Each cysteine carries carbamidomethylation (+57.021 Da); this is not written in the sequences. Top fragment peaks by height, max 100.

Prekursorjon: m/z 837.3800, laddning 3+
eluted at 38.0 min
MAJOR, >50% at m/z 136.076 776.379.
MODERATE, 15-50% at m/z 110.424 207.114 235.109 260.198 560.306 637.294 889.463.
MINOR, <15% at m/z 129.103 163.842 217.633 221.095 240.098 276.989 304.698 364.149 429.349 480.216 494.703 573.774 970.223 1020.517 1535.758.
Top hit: YAEQENGINQGSAQMLSENGELK
Estimated confidence: fairly high, 90%
Molecular formula: C103H164N30O41S
Calculated mass: 2509.1391 Da
Mass error: -8.3 ppm
Intensity explained: 70%
Protein's organism: Homo sapiens
Residues whose order the peaks leave open: Y1-A2, Q4-Q14, S17-E18, N19-E21, L22-K23
Peak identities:
y1-H2O 129.103
imm(Y) 136.076
a2 207.114
b2 235.109
y2 260.198
b3 364.149
y5 560.306
y7 776.379
y8 889.463
y9 1020.517

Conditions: Species: Homo sapiens. Enzyme: trypsin. The method of fragmentation was HCD.